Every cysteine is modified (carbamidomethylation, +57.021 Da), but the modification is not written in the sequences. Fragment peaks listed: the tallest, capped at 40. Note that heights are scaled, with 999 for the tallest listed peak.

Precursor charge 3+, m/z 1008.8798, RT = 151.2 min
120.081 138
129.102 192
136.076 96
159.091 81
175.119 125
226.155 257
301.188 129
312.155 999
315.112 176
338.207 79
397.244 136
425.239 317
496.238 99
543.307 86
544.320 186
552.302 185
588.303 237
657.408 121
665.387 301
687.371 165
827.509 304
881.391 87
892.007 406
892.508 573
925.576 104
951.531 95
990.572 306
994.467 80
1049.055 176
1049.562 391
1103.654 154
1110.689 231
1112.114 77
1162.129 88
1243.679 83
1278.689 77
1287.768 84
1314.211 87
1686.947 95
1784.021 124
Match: GDPKAAYVYDFFLQWIGKGLLVLEGPK - 90%
Mods: none
Molecular formula: C147H218N32O37
Monoisotopic mass: 3023.6161 Da
Error: +0.5 ppm
Cleavages seen: 8 of 26
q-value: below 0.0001
Protein: Cytochrome P450 4B1 (Cyp4b1, Q64462)
Taxon: Mus musculus
Observed mass: 3023.618 Da
Interpreted peaks:
120.081 138 imm F
129.102 192 y(1)-H2O
136.076 96 imm Y
159.091 81 imm W
175.119 125 ?
226.155 257 y(2)-H2O
301.188 129 y(3)
312.155 999 ?
315.112 176 ?
338.207 79 ?
397.244 136 ?
425.239 317 ?
496.238 99 ?
543.307 86 y(5)
544.320 186 ?
552.302 185 ?
588.303 237 ?
657.408 121 ?
665.387 301 ?
687.371 165 ?
827.509 304 ?
881.391 87 ?
892.007 406 ?
892.508 573 ?
925.576 104 y(9)
951.531 95 y(25)(3+)
990.572 306 ?
994.467 80 ?
1049.055 176 ?
1049.562 391 ?
1103.654 154 ?
1110.689 231 y(11)
1112.114 77 y(19)(2+)
1162.129 88 ?
1243.679 83 ?
1278.689 77 y(22)(2+)
1287.768 84 ?
1314.211 87 y(23)(2+)
1686.947 95 ?
1784.021 124 ?

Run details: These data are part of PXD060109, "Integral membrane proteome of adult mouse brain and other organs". Sampled organism(s): Mus musculus. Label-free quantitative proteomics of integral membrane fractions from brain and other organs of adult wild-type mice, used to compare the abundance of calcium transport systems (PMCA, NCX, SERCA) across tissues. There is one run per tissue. Enzyme: trypsin.